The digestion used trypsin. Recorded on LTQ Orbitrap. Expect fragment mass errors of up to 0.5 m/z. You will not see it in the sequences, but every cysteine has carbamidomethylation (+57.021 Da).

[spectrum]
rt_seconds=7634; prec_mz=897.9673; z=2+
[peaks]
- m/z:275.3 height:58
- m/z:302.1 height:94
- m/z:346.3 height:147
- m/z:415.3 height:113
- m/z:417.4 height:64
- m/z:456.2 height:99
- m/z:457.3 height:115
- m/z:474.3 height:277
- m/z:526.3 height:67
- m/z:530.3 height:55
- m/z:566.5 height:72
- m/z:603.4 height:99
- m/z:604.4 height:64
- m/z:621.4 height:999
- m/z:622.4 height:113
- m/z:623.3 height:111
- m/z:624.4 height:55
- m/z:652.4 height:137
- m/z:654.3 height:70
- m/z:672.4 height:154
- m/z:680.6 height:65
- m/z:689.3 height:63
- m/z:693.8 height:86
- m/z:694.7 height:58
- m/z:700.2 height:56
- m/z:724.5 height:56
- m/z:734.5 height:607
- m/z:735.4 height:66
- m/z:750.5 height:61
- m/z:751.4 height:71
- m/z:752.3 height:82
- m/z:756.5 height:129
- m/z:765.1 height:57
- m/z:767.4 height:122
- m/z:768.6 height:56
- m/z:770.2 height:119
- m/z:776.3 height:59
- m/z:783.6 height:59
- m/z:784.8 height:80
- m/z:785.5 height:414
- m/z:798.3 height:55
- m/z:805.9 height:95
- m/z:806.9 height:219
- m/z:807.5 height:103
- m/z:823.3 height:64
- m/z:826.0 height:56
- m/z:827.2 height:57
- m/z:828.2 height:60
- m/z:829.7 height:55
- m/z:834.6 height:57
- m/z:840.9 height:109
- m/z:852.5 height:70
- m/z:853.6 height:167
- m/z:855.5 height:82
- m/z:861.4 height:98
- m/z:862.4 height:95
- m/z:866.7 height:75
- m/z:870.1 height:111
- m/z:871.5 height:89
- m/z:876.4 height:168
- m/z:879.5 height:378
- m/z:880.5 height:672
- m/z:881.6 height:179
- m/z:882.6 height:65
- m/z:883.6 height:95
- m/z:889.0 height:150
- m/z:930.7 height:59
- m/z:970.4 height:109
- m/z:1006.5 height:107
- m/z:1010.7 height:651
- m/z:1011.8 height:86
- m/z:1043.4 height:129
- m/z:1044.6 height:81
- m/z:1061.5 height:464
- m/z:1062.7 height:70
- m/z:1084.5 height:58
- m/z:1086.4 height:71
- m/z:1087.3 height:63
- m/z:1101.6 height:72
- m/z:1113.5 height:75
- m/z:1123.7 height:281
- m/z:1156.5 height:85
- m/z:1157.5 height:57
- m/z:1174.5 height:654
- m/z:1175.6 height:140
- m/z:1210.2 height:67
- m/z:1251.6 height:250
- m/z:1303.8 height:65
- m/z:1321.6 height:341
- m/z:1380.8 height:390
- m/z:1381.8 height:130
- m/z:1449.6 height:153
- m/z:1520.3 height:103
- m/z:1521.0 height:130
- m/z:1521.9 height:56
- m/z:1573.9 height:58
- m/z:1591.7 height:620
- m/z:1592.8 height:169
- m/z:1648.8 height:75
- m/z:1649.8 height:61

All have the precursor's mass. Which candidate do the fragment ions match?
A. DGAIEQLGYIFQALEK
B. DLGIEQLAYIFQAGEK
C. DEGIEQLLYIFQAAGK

DEGIEQLLYIFQAAGK, listed as C.

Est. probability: 99%
Annotated peaks:
| m/z | ion |
|---|---|
| 275.3 | y3 |
| 346.3 | y4 |
| 474.3 | y5 |
| 621.4 | y6 |
| 734.5 | y7 |
| 1010.7 | y9 |
| 1123.7 | y10 |
| 1251.6 | y11 |
| 1380.8 | y12 |
| 302.1 | b3 |
| 415.3 | b4 |
| 672.4 | b6 |
| 785.5 | b7 |
| 1061.5 | b9 |
| 1321.6 | b11 |
| 1521.0 | b13 |
| 1591.7 | b14 |
| 1648.8 | b15 |
| 457.3 | y5-NH3 |
| 603.4 | y6-H2O |
| 526.3 | b5-H2O |
| 654.3 | b6-H2O |
| 767.4 | b7-H2O |
| 1303.8 | b11-H2O |
| 1573.9 | b14-H2O |
| 880.5 | b8-H2O or y8-NH3 |
| 889.0 | precursor-H2O 2+ |
| 622.4 | y6 13C |
| 735.4 | y7 13C |
| 1011.8 | y9 13C |
| 1062.7 | b9 13C |
| 1381.8 | y12 13C |
| 1521.9 | b13 13C |
| 1592.8 | b14 13C |
| 1649.8 | b15 13C |